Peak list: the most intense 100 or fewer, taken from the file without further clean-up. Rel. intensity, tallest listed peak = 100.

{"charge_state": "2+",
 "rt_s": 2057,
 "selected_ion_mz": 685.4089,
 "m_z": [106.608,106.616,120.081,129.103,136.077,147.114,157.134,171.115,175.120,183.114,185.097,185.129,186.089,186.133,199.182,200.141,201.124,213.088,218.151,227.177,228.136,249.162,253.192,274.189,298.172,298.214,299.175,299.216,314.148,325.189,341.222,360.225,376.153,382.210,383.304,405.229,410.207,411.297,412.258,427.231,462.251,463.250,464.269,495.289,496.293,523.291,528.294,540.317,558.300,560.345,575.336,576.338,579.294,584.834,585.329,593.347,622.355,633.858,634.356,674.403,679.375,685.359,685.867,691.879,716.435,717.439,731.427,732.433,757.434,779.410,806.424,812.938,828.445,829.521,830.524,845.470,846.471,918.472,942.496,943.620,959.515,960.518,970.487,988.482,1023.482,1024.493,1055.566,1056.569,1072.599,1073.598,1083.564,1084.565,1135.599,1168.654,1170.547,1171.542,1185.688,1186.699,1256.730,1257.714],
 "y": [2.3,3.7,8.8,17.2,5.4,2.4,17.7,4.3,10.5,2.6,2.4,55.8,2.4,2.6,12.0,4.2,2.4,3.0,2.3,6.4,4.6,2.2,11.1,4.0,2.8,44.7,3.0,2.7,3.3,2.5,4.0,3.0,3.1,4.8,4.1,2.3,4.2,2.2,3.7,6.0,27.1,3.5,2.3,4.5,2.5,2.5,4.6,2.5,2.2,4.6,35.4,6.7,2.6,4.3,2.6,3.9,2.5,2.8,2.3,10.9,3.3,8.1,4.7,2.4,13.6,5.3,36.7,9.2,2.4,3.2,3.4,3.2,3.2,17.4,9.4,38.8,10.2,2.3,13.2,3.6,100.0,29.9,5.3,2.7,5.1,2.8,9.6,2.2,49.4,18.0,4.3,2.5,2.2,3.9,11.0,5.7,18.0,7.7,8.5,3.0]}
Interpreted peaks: 157.134 = a2, 175.120 = y1, 185.129 = b2, 186.133 = b2 13C, 199.182 = internal LL-CO, 200.141 = internal LN-CO, 227.177 = internal LL, 228.136 = internal LN, 274.189 = y2, 298.214 = b3, 299.216 = b3 13C, 341.222 = internal LLN, 383.304 = a4, 405.229 = y3, 411.297 = b4, 412.258 = internal ALLN, 462.251 = y4, 463.250 = y4 13C, 528.294 = y10-NH3(2+), 575.336 = y5, 576.338 = y5 13C, 584.834 = y11-NH3(2+), 593.347 = y11(2+), 622.355 = b6-NH3, 674.403 = y6, 679.375 = b7-NH3, 731.427 = y7, 732.433 = y7 13C, 828.445 = y8-NH3, 845.470 = y8, 846.471 = y8 13C, 942.496 = y9-NH3, 959.515 = y9, 960.518 = y9 13C, 1055.566 = y10-NH3, 1056.569 = y10-NH3 13C, 1072.599 = y10, 1073.598 = y10 13C, 1168.654 = y11-NH3, 1185.688 = y11, 1186.699 = y11 13C, 1256.730 = y12
Sequences that fit: {"IALLNNGVLGMVR": 0.99}
Mods: none | Calculated mass: 1368.7911 Da | Mass error: +8.8 ppm | Share of listed intensity explained: 71% | Bonds covered: 12 of 12 | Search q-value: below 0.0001 | From protein: Acetolactate synthase (DEACI_2331, A0A8S0WP40) | Protein positions: 472-484 | Order taken from the database: none
Likely interfering peptide: LGANAILGVSLAAAK/2 at m/z 684.92, with 147.114 = y1, 171.115 = b2, 218.151 = y2, 360.225 = y4, 427.231 = b5, 540.317 = b6, 560.345 = y6, 716.435 = y8, 829.521 = y9

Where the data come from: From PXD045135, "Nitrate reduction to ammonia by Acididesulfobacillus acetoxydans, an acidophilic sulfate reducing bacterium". Origin (species): Acididesulfobacillus acetoxydans. Proteins were cut into peptides with trypsin. How were the spectra acquired? On Orbitrap Exploris 480, using HCD.